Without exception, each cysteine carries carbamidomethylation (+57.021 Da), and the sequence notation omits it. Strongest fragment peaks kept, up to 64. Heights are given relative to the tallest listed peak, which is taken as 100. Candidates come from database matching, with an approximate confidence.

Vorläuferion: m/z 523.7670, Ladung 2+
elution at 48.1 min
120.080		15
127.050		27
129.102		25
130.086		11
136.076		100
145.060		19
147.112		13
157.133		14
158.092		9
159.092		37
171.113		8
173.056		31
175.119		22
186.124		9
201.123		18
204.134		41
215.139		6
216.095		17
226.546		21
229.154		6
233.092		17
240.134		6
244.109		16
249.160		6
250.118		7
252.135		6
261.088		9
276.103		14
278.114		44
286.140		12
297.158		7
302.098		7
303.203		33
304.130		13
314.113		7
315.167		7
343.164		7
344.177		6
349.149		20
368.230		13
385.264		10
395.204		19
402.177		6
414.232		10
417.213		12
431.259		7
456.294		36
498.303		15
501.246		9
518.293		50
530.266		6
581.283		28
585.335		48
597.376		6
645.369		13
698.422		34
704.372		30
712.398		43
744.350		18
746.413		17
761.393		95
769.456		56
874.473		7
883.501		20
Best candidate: GDLGWSQVGK 0.99
Modified residues: none | Theoretical neutral mass: 1045.5193 Da | Share of listed intensity explained: 36% | Backbone bonds with an ion: 8 of 9 | Taxon: Fervidobacterium changbaicum | Precursor neutral mass: 1045.519 Da
Marked peaks: y1-H2O at 129.102, y1-NH3 at 130.086, a2 at 145.060, y1 at 147.112, imm. W at 159.092, b2 at 173.056, y2-H2O at 186.124, y2 at 204.134, b3 at 286.140, y3 at 303.203, a4 at 315.167, b4 at 343.164, y6-NH3²⁺ at 344.177, int(WSQ) at 402.177, y4-NH3 at 414.232, y4 at 431.259, int(WSQV) at 501.246, y5 at 518.293, y6 at 704.372, y7 at 761.393, y8 at 874.473
Likely interfering peptide: GDEYWGYR [z=2] - y1 at 175.119, b3 at 302.098, y3 at 395.204, y4 at 581.283, y5 at 744.350

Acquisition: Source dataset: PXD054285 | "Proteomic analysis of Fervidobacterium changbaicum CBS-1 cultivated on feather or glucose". Sampled organism(s): Fervidobacterium changbaicum. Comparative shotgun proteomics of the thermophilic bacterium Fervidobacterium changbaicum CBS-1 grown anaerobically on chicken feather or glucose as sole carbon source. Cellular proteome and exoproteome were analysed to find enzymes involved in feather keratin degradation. The sample: strain: CBS-1; genome: CP026721. The digesting enzyme was trypsin. The instrument was Orbitrap Exploris 480.